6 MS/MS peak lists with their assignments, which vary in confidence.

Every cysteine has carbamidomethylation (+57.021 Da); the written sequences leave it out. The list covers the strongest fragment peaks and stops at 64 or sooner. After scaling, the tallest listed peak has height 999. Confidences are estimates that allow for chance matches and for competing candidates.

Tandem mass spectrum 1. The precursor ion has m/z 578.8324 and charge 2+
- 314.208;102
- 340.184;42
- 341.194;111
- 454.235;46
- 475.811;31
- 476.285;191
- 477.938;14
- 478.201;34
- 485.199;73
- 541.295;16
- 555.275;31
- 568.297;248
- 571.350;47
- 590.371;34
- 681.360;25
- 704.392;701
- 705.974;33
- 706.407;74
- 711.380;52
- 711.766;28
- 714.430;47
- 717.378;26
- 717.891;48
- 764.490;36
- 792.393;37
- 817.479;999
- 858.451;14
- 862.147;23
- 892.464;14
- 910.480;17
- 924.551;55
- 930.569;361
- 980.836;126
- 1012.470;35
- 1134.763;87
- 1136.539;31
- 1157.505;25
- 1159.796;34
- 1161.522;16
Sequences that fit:
1. ELPLVSEKNK | 50%
Fragment annotation: 340.184: b(3), 704.392: y(6), 817.479: y(7)

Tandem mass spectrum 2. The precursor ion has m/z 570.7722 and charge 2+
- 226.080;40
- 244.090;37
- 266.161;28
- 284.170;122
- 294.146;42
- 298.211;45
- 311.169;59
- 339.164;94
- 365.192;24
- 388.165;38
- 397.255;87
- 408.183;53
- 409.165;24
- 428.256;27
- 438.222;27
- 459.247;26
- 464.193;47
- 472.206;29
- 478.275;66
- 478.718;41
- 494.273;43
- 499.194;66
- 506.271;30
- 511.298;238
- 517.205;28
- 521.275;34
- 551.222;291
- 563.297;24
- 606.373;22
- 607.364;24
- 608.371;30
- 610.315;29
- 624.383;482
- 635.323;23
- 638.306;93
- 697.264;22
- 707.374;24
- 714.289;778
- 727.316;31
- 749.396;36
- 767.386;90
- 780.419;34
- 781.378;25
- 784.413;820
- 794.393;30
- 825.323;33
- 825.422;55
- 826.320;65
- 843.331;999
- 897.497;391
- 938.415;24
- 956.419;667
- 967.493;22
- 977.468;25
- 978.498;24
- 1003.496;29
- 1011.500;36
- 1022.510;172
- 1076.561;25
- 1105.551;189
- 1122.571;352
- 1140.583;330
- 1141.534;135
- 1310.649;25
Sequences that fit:
1. ALIEYSCER | 99%
Elemental formula: C48H77N13O17S
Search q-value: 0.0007
Protein: MAM domain-containing protein 2 (MAMDC2, Q7Z304)
Protein positions: 626-634
Taxon: Homo sapiens
Fragment annotation: 298.211: b(3), 464.193: y(3), 478.718: y(7)²⁺, 551.222: y(4), 697.264: y(5)-NH3, 714.289: y(5), 825.323: y(6)-H2O, 843.331: y(6), 938.415: y(7)-H2O, 956.419: y(7)

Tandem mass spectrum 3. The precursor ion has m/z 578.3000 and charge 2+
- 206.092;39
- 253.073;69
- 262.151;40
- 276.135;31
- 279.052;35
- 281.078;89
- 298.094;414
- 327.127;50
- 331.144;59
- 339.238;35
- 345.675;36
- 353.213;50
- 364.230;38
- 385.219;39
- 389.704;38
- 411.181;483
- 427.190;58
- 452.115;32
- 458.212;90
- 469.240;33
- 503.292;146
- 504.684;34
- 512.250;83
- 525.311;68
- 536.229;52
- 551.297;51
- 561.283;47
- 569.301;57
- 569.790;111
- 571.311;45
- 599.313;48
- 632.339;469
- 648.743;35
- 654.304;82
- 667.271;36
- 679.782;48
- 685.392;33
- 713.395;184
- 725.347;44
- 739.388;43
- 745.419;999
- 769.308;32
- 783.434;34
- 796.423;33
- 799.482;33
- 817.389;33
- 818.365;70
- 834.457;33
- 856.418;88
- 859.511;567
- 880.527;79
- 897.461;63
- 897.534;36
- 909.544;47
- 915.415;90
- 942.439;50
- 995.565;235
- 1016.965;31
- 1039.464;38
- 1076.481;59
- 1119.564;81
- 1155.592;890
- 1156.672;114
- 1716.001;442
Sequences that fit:
1. CHLIETNIR | 99%
Elemental formula: C48H82N16O15S
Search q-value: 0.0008
Protein: Calcium-activated potassium channel subunit beta-1 (KCNMB1, Q16558)
Protein positions: 53-61
Taxon: Homo sapiens
Fragment annotation: 298.094: b(2), 385.219: y(3)-NH3, 411.181: b(3), 503.292: y(4), 569.301: p-H2O²⁺, 569.790: p-NH3²⁺, 632.339: y(5), 745.419: y(6), 995.565: y(8), 1155.592: p

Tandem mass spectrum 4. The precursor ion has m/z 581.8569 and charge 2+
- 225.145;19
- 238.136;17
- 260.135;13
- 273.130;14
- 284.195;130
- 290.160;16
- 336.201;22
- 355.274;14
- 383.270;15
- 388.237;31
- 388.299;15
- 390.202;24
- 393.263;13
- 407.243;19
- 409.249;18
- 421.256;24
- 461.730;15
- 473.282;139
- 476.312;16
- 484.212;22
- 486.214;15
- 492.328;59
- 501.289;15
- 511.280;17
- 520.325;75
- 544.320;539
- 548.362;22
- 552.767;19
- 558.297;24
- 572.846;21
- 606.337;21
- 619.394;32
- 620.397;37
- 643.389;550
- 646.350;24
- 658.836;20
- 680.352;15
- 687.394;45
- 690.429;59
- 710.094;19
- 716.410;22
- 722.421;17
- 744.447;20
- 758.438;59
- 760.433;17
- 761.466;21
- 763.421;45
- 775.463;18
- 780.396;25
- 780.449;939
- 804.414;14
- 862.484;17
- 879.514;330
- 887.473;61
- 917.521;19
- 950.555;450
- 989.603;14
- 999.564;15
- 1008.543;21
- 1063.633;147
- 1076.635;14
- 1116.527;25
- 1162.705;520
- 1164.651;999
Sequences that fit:
1. VLAVHVAGLQR | 99%
Elemental formula: C52H91N17O13
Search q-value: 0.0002
Protein: Inactive heparanase-2 (HPSE2, Q8WWQ2)
Protein positions: 456-466
Taxon: Homo sapiens
Fragment annotation: 284.195: b(3), 336.201: int(VHV), 383.270: b(4), 407.243: int(AVHV), 421.256: int(LAVH), 473.282: y(4), 492.328: a(5), 520.325: b(5), 544.320: y(5), 572.846: p-H2O²⁺, 619.394: b(6), 643.389: y(6), 690.429: b(7), 763.421: y(7)-NH3, 780.449: y(7), 862.484: y(8)-NH3, 879.514: y(8), 950.555: y(9), 1063.633: y(10), 1162.705: p

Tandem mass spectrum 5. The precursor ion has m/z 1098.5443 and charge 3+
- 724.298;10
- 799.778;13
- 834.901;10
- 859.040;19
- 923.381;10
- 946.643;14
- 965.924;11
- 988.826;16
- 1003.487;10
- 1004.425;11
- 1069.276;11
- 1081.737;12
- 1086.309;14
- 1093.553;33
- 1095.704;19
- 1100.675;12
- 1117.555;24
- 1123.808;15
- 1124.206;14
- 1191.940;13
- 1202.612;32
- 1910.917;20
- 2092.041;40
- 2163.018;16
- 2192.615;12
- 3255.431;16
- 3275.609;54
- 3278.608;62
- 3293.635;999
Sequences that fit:
1. QTPSGPTKPSEGPAKVEEEAAPSIFDEPLER | 60%
Fragment annotation: 1202.612: y(10), 2092.041: b(21), 3293.635: p

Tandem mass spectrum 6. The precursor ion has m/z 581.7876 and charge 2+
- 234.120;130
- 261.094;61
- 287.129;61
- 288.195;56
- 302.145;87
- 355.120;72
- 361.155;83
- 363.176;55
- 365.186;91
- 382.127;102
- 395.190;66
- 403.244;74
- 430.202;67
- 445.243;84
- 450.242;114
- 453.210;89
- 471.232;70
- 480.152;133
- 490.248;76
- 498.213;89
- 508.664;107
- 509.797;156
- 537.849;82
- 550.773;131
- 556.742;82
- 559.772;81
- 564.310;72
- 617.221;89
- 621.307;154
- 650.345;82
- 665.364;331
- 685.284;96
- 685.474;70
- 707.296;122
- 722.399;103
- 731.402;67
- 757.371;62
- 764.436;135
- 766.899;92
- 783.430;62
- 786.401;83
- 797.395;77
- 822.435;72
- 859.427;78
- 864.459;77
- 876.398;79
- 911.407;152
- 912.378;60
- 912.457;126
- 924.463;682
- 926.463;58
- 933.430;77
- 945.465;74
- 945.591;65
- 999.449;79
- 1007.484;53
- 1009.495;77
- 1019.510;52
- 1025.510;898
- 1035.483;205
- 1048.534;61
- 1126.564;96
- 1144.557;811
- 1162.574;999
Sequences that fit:
1. HTCVTFIER | 50%
2. HTCVTFLER | 50%
The sequence fits with Ile and with Leu.
Fragment annotation (best match): 361.155: int(TCV), 430.202: b(7)²⁺, 498.213: b(4), 564.310: y(4), 665.364: y(5), 764.436: y(6), 859.427: b(7), 924.463: y(7), 1007.484: y(8)-H2O, 1025.510: y(8), 1162.574: p

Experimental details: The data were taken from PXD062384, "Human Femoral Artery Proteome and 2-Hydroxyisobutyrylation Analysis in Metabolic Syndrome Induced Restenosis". Species: Homo sapiens. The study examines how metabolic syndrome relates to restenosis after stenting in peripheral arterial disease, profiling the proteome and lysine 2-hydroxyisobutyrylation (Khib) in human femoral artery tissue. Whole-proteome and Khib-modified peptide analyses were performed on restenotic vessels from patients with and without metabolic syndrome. The digestion used trypsin. Acquired on timsTOF Pro. Fragment peaks have been charge-reduced to 1+ wherever their charge could be determined.